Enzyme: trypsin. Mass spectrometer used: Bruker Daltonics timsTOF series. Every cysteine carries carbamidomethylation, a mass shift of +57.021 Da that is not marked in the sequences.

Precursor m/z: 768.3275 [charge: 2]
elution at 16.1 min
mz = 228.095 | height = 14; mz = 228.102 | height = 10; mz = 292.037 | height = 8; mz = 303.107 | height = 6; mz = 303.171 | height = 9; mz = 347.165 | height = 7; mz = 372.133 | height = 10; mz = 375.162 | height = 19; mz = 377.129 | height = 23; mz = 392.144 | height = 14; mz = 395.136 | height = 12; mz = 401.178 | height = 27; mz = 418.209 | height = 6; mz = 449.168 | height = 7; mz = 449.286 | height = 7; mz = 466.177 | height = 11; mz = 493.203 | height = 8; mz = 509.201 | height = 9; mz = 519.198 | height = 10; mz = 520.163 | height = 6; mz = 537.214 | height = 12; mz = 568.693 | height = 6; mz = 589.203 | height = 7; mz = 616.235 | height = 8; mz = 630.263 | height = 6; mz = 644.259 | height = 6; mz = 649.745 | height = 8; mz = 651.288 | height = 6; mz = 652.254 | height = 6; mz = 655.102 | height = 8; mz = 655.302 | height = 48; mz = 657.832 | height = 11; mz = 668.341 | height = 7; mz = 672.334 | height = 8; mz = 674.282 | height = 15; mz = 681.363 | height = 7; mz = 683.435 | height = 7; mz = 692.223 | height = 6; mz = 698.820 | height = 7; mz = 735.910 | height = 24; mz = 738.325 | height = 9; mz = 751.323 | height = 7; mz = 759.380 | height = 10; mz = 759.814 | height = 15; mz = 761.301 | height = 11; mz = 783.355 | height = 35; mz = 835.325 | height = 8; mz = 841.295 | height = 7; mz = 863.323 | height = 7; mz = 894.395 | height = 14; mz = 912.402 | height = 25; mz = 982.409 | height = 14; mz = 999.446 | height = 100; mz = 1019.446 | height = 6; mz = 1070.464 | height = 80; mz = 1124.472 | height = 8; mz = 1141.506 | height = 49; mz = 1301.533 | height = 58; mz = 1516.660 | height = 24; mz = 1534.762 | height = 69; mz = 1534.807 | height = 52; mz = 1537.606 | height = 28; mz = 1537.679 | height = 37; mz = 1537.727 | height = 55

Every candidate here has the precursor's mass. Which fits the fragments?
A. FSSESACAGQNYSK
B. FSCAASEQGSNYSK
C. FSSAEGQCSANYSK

B

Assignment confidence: confident
Explained peaks: 377.129 b3-H2O+; 395.136 b3+; 466.177 b4+; 519.198 b5-H2O+; 537.214 b5+; 651.288 y12++; 655.302 y6+; 759.814 parent-NH3++; 783.355 y7+; 863.323 b8-H2O+; 894.395 y8-H2O+; 912.402 y8+; 982.409 y9-NH3+; 999.446 y9+; 1070.464 y10+; 1124.472 y11-NH3+; 1141.506 y11+; 1301.533 y12+